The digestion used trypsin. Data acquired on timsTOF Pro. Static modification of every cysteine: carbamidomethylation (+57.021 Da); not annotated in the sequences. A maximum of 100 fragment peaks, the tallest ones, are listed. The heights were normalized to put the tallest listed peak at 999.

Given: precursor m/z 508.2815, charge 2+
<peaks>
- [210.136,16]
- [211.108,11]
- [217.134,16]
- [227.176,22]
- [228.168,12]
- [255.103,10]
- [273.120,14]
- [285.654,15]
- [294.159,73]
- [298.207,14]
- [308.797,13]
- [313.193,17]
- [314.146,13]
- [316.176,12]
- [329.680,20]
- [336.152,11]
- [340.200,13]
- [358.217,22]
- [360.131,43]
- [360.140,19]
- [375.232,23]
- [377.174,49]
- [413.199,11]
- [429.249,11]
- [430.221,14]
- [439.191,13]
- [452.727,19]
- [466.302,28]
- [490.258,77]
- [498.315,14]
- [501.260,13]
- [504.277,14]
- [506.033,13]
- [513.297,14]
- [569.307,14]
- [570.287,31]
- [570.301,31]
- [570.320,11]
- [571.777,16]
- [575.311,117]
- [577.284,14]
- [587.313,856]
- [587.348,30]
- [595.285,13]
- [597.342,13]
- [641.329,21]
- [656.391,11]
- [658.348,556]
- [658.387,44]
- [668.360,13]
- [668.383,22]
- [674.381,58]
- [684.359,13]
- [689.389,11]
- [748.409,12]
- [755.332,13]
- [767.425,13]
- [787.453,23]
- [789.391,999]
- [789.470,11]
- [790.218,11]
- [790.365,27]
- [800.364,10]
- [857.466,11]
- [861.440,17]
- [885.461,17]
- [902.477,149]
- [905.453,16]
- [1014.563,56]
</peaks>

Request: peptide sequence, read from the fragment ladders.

From precursor m/z 508.2815 and charge 2+, the neutral mass comes to 1014.548 Da.

The y series is read from the C-terminus and starts from water plus a proton (19.018):
y(n) 377.174: +358.156 = a stretch that the mass alone does not identify
y(n) 490.258: +113.084 = L/I
y(n) 587.313: +97.055 = P
y(n) 658.348: +71.035 = A
y(n) 789.391: +131.043 = M
y(n) 902.477: +113.086 = L/I
Subtract the last y ion from the whole peptide (MH+): 113.08 = L/I

b ladder, starting at 1.007 for a proton, read from the N-terminus:
b2 227.176: +226.169 = possibly L/I + L/I
b3 358.217: +131.041 = M
b4 429.249: +71.032 = A

Combined: LLMAPL[gap 358.156]. These steps give only the mass of each gap. L stands for leucine or isoleucine, which have the same mass.

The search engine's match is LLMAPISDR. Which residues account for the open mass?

358.156 = SDR (calculated 358.160)
Peptide mass: 1014.553 Da (calculated).

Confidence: 99%
Explained peaks:
ion	m/z
y7	789.391
y5	587.313
y6	658.348
y8	902.477
y4	490.258
y5^2	294.159
y3	377.174
y5-17	570.287
b3	358.217
b2	227.176
y6-17	641.329
y6^2	329.680
y8-17	885.461
y2-17	273.120
y5-18	569.307
b3-18	340.200
b4	429.249
internal PISD	413.199